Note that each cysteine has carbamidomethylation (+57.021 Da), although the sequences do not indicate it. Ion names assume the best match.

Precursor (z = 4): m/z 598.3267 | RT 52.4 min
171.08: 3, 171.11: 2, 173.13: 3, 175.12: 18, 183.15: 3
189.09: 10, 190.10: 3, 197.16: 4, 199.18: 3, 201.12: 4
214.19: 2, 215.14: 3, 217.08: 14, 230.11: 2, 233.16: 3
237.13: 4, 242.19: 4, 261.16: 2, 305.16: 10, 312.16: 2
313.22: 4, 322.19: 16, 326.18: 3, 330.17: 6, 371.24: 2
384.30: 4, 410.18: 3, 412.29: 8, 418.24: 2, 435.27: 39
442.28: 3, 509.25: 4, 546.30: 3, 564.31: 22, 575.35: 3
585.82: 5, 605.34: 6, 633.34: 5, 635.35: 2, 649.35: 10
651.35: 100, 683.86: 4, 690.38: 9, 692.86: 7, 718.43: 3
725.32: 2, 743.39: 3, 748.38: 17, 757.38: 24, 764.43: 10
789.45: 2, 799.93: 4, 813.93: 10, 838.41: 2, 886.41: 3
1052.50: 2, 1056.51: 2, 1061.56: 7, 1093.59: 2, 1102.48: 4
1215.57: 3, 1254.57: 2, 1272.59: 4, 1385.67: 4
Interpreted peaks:
y1 +R 175.12
y2 +F 322.19
y3 +I 435.27
y4 +E 564.31
y5 +S 651.35
y5++ 326.18
y6 +I 764.43
y9 +SEL 1093.59
b2 +KI 242.19
b3 +A 313.22
b4 +V 412.29
b5 +Y 575.35
b6 +D 690.38
b7 +V 789.45
b10 +SNA 1061.56
b12++ +HV 649.35
b13++ +S 692.86
b14++ +E 757.38
b15++ +L 813.93
y2-NH3 305.16
y3-NH3 418.24
y4-H2O 546.30
y5-H2O 633.34
b13-H2O++ 683.86
b14-H2O++ 748.38
a2 214.19
a4 384.30
internal AV 171.11
internal IS-CO 173.13
internal SE-CO 189.09
internal IS 201.12
internal SE 217.08
internal IF-CO 233.16
internal HV 237.13
internal IF 261.16
internal SEL-H2O 312.16
internal SEL 330.17
internal SNAH 410.18
Call: KIAVYDVSNAHVSELISEIFR
Confidence in the match: 99%
PTMs: none
Elemental formula: C108H172N28O33
Monoisotopic mass: 2389.2642 Da
Error: +5.7 ppm
Cleavages seen: 16 of 20
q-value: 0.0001
Measured neutral mass: 2389.278 Da

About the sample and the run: The analysed material came from Roseburia intestinalis L1-82. Experimental condition: strain: L1-82; genome: PRJNA30005; medium: YCFA with 0.5% glucose; time: mid-exponential phase. Proteolytic enzyme: trypsin. Fragmentation was carried out by HCD, with Q Exactive as the instrument.